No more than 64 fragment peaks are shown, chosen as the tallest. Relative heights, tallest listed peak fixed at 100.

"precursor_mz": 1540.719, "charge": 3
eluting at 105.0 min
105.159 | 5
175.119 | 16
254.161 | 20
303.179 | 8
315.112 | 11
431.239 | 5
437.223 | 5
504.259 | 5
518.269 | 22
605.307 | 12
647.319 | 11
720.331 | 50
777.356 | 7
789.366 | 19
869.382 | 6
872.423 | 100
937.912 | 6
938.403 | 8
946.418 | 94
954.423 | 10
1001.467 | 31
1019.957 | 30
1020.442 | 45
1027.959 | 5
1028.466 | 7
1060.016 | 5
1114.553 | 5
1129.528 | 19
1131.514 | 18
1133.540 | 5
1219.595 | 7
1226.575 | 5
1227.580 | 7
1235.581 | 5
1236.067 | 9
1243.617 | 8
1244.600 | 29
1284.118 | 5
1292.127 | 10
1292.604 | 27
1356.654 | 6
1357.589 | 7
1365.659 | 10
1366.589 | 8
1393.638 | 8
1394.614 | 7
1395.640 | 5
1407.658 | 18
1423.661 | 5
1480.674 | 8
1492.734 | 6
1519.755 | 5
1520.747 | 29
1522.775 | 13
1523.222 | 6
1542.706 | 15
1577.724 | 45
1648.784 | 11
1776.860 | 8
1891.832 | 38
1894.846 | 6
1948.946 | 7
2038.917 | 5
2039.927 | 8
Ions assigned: 175.119 [y1 +R], 303.179 [y2 +Q], 431.239 [y3 +Q], 518.269 [y4 +S], 647.319 [y5 +E], 872.423 [y7 +PQ], 1001.467 [y8 +E], 1129.528 [y9 +Q], 1292.604 [y10 +Y], 1393.638 [y11 +T], 1480.674 [y12 +S], 1577.724 [y13 +P], 789.366 [y13^2], 869.382 [y14^2 +C(+57.02)], 1891.832 [y16 +PG], 946.418 [y16^2], 2038.917 [y17 +F], 1019.957 [y17^2], 254.161 [b2 +RP], 504.259 [b4 +SY], 605.307 [b5 +T], 720.331 [b6 +N(+0.98)], 777.356 [b7 +G], 1131.514 [b10 +PQE], 1244.600 [b11 +I], 1407.658 [b12 +Y], 1520.747 [b13 +I], 1648.784 [b14 +Q], 1776.860 [b15 +Q], 937.912 [y16-NH3^2], 1226.575 [b11-H2O], 1227.580 [b11-NH3], 1356.654 [b24-NH3^2], 315.112 [internal PGC(+57.02)], 2039.927 [y17 isotope]
Peptide matches:
* RPSYTN(+0.98)GPQEIYIQQGNGIFGM(+15.99)IFPGC(+57.02)PSTYQEPQESQQR - 0.99
PTMs: deamidation on N6, oxidation on M22 and carbamidomethylation on C27 | Intensity explained: 75% | Bonds covered: 26 of 39 | Precursor neutral mass: 4619.135 Da

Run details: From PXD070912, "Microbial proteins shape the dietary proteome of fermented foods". Bead-beating lysis in 5% SDS, S-Trap digestion with trypsin, 1 µg peptides on 75 cm PepMap C18 nanoLC, 140 min gradient, Orbitrap Exploris 480 DDA top-15. The sample: material: tempeh; extract: SDS lysate, S-Trap tryptic peptides. For digestion, trypsin was used. Instrument used: Orbitrap Exploris 480. Fragmentation used: HCD.